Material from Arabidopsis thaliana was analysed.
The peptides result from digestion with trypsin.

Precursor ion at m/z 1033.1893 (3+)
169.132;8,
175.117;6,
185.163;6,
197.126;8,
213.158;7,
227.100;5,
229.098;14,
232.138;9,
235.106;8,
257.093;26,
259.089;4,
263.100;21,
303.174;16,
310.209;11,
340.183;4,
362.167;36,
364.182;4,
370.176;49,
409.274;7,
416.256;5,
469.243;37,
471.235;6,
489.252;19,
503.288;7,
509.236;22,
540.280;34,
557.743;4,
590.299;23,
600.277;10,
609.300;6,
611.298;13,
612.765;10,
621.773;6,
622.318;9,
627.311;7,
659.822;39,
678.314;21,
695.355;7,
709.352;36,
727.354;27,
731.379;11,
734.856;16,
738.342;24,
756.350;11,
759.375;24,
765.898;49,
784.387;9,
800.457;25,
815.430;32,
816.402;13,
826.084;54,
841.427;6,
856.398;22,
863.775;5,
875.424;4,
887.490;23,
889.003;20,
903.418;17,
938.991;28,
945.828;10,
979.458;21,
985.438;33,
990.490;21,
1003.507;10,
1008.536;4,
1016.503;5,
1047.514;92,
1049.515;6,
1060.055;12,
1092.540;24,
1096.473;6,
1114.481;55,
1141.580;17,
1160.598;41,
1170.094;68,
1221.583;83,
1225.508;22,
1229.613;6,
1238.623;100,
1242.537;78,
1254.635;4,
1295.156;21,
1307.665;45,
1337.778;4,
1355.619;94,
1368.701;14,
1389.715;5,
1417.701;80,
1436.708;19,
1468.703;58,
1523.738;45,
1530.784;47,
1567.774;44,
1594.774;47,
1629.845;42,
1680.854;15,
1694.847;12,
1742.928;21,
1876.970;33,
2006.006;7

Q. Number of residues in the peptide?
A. Peptide length = 26 residues.

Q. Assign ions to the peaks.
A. y1 at 175.117, y2 at 232.138, y3 at 303.174, y4 at 489.252, y5 at 590.299, y6 at 727.354, y6++ at 364.182, y7 at 856.398, y8 at 985.438, y9 at 1114.481, y9++ at 557.743, y10 at 1242.537, y10++ at 621.773, y11 at 1355.619, y11++ at 678.314, y12 at 1468.703, y12++ at 734.856, y13 at 1567.774, y13++ at 784.387, y14 at 1680.854, y16 at 1876.970, y16++ at 938.991, y17 at 2006.006, y17++ at 1003.507, y18++ at 1060.055, y19++ at 1141.580, y20++ at 1170.094, y21++ at 1238.623, y22++ at 1295.156, y23++ at 1368.701, y24+++ at 945.828, b2 at 263.100, b3 at 362.167, b4 at 509.236, b5 at 622.318, b6 at 759.375, b7 at 816.402, b8 at 979.458, b9 at 1092.540, b10 at 1221.583, b10++ at 611.298, b11++ at 659.822, b12 at 1417.701, b12++ at 709.352, b13 at 1530.784, b13++ at 765.898, b14 at 1629.845, b14++ at 815.430, b15 at 1742.928, b21++ at 1254.635, y9-H2O at 1096.473, y10-NH3 at 1225.508, y10-H2O++ at 612.765, y21-H2O++ at 1229.613, a2 at 235.106, a6 at 731.379, a12 at 1389.715, int(PV-CO) at 169.132, int(VI-CO) at 185.163, int(PV) at 197.126, int(VI) at 213.158, int(EP) at 227.100, int(EE) at 259.089, int(PVI) at 310.209, int(IEP) at 340.183, int(PVIV) at 409.274

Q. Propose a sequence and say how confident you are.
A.
* DFVFLHGYIEPVIVILQEEEHTWAGR | fairly confident, 90%